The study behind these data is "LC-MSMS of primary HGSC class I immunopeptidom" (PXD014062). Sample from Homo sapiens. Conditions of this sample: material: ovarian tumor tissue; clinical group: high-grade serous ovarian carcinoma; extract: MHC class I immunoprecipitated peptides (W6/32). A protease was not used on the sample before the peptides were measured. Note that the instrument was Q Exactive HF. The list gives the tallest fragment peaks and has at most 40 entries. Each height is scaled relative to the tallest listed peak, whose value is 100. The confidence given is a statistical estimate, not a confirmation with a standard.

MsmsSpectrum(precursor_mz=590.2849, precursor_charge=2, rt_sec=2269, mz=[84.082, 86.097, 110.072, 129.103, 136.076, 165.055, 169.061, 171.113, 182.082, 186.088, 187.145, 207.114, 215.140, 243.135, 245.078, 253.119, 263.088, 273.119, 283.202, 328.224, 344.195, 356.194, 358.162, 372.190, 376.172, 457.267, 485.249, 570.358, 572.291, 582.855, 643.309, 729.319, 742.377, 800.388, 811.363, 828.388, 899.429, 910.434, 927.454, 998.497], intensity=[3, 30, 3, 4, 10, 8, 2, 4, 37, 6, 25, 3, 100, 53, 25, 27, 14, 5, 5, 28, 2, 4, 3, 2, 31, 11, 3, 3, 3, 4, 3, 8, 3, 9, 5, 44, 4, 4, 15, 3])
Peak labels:
ion	m/z
y1 +Y	182.082
y2 +A	253.119
b2 +GQ	186.088
b5 +NGK	485.249
b7 +DE	729.319
b8 +V	828.388
b9 +V	927.454
b10 +A	998.497
b2-NH3	169.061
b8-NH3	811.363
b9-NH3	910.434
a8	800.388
immonium K-NH3	84.082
immonium Y	136.076
Plausible peptides:
* GQNGKDEVVAY, probability 99%
Modifications: none | Chemical formula: C50H78N14O19 | Calculated mass: 1178.5568 Da | Precursor error: -1.3 ppm | Matched intensity: 32% | Bond coverage: 6 of 10 | From protein: Nuclear pore complex protein Nup88 (NUP88, Q99567) | Position in protein: 255-265 | Measured neutral mass: 1178.555 Da